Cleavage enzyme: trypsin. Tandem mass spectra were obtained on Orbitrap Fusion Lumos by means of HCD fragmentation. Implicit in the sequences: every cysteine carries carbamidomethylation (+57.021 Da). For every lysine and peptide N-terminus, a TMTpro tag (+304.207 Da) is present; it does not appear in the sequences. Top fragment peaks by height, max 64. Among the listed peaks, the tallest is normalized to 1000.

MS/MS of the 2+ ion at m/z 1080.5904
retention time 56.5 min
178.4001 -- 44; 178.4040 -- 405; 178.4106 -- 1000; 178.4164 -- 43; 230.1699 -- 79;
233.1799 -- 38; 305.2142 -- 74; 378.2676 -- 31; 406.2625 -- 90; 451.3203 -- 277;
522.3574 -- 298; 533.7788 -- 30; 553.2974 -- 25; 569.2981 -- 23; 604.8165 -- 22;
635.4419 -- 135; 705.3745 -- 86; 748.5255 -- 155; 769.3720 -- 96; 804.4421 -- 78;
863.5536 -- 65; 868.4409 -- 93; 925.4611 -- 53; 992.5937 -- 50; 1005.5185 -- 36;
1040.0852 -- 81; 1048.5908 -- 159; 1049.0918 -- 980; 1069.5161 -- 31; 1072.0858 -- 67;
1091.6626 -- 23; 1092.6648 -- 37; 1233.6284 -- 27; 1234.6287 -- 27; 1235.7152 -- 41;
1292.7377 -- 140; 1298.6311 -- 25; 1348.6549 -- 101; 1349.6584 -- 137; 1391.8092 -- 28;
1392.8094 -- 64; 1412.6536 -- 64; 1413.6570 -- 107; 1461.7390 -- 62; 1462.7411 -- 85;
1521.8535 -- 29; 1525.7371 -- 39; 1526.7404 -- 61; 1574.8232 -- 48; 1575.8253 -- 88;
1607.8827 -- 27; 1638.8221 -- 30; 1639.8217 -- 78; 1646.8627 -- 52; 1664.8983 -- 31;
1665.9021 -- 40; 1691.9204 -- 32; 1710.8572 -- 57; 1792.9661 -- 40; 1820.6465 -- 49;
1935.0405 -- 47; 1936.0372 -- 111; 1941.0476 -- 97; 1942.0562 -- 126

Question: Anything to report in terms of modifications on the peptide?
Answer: Yes. Reportable: oxidation on M2.

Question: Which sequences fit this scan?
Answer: TM[Oxidation]SEVGGSVEDLIAK
Probability: 99%

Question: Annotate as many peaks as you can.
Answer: 451.3203 y1 | 522.3574 y2 | 635.4419 y3 | 748.5255 y4 | 863.5536 y5 | 992.5937 y6 | 1091.6626 y7 | 1235.7152 y9 | 1292.7377 y10 | 1391.8092 y11 | 1607.8827 y13 | 804.4421 y13 2+ | 406.2625 b1 | 553.2974 b2 | 769.3720 b4 | 868.4409 b5 | 925.4611 b6 | 1069.5161 b8 | 1412.6536 b11 | 1525.7371 b12 | 1638.8221 b13 | 705.3745 b4-CH4SO | 1005.5185 b8-CH4SO | 1233.6284 b10-CH4SO | 1348.6549 b11-CH4SO | 1461.7390 b12-CH4SO | 1574.8232 b13-CH4SO | 378.2676 a1 | 1048.5908 prec-CH4SO 2+ | 1072.0858 prec-NH3 2+ | 305.2142 whole tag | 1234.6287 b10-CH4SO 13C | 1349.6584 b11-CH4SO 13C | 1413.6570 b11 13C | 1462.7411 b12-CH4SO 13C | 1526.7404 b12 13C | 1575.8253 b13-CH4SO 13C